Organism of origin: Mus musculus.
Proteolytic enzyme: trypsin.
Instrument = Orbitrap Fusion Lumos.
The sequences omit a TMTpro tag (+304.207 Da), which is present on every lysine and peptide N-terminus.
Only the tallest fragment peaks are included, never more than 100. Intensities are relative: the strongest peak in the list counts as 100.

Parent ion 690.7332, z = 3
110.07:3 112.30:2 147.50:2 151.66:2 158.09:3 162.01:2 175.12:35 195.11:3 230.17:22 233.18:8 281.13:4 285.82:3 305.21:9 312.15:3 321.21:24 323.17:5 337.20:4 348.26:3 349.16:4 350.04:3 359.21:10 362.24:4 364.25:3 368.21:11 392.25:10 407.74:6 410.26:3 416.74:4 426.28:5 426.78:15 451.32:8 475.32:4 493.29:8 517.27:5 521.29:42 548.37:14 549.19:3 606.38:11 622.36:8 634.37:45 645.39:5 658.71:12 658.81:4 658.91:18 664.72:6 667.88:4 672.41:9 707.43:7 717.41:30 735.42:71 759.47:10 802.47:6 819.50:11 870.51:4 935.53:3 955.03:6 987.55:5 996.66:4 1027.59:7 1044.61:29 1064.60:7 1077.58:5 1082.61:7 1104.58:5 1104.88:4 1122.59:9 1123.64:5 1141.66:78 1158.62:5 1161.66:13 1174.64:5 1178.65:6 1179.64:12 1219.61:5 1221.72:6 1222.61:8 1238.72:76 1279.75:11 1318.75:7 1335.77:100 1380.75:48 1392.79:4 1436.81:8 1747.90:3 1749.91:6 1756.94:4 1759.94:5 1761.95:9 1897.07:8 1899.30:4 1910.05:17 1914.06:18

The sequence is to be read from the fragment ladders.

The precursor's neutral mass is 2069.178 Da, given m/z 690.7332 and charge 3+.

y ions in order from the C-terminus, measured from water plus a proton (19.018):
y1 175.12: +156.10 = R
y(n) 819.50: +644.38 = an unread stretch
y(n) 1044.61: +225.11 = a gap (could be P + Q, in either order)
y(n) 1141.66: +97.05 = P
y(n) 1238.72: +97.06 = P
y(n) 1335.77: +97.05 = P
y(n) 1436.81: +101.04 = T
Mass difference, last y ion to MH+: 633.38 = an unread stretch

Reading from the N-terminal end, the b series starts at a proton (1.007):
b1 392.25: +391.24 = S with the terminal +304.21
b2 521.29: +129.04 = E
b3 634.37: +113.08 = L/I
b4 735.42: +101.05 = T

Result: SELTPPP[225.11][644.38]R, incomplete where a mass is shown. Each L may be isoleucine.

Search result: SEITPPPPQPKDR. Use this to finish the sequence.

225.11: PQ, 225.111 by calculation
644.38: PK(+304.21)D, 644.382 by calculation
The whole peptide comes to 2069.177 Da, against 2069.178 measured.

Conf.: very strong
Explained peaks:
m/z 175.12: y1
m/z 819.50: y4
m/z 410.26: y4++
m/z 1044.61: y6
m/z 1141.66: y7
m/z 1238.72: y8
m/z 1335.77: y9
m/z 1436.81: y10
m/z 392.25: b1
m/z 521.29: b2
m/z 634.37: b3
m/z 735.42: b4
m/z 158.09: y1-NH3
m/z 802.47: y4-NH3
m/z 1027.59: y6-NH3
m/z 1318.75: y9-NH3
m/z 717.41: b4-H2O
m/z 364.25: a1
m/z 493.29: a2
m/z 606.38: a3
m/z 707.43: a4
m/z 195.11: internal-PP
m/z 323.17: internal-PPQ
m/z 517.27: internal-PPPPQ
m/z 645.39: internal-PKD
m/z 305.21: intact tag